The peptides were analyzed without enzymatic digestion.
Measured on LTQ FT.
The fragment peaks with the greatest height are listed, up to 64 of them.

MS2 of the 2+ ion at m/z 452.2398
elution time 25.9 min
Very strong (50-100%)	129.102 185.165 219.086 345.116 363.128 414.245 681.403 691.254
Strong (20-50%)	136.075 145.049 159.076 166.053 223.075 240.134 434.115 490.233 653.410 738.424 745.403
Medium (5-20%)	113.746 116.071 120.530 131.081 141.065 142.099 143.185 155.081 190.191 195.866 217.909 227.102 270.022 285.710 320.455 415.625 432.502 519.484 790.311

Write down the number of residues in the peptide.
9 amino acid residues.

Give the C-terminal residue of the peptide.
M, methionine.

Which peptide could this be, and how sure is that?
{"GTVRPGLGM[+15.9949]": "99%"}

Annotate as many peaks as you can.
166.053 -> y1 +M[+15.9949] | 223.075 -> y2 +G | 490.233 -> y5 +PGL | 745.403 -> y7 +VR | 159.076 -> b2 +GT | 414.245 -> b4 +VR | 681.403 -> b7 +PGL | 738.424 -> b8 +G | 141.065 -> b2-H2O | 240.134 -> b3-H2O | 131.081 -> a2 | 653.410 -> a7

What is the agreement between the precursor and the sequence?
Calculation gives m/z 452.2395, hence an error of +0.7 ppm.